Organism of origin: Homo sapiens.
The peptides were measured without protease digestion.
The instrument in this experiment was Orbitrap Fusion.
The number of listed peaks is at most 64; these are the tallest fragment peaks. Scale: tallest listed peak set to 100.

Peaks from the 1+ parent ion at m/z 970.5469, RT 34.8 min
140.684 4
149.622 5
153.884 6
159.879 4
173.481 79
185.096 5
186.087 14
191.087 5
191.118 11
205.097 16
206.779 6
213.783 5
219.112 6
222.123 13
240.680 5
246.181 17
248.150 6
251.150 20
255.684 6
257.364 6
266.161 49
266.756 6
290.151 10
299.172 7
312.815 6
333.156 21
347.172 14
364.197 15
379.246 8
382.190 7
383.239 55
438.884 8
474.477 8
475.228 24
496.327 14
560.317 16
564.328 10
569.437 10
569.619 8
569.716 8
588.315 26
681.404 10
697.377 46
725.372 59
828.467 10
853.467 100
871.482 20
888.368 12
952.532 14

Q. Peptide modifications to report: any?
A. None.

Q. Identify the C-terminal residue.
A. V = valine.

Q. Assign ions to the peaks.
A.
853.467: b_8
725.372: b_7
383.239: y_3
266.161: internal HK
697.377: a_7
588.315: b_6
475.228: b_5
333.156: internal FGQ
251.150: internal LH
246.181: y_2
205.097: internal FG
560.317: a_6
952.532: prec-18
186.087: internal GQ
347.172: b_4
496.327: y_4
191.118: internal AF-28
681.404: y_6
828.467: y_7
290.151: b_3
379.246: internal LHK
299.172: internal GQL
219.112: internal AF

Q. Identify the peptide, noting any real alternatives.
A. AAFGQLHKV [99%]

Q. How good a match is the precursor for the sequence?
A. Calculated m/z 970.5469 implies an error of 0.0 ppm.

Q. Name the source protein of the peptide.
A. Interleukin enhancer-binding factor 3 (ILF3, Q12906), residues 325 to 333.

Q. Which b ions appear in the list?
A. b3, b4, b5, b6, b7 and b8.

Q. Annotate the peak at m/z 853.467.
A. The peak at m/z 853.467 is the ion b_8, which here means the first 8 residues (AAFGQLHK), charge 1+.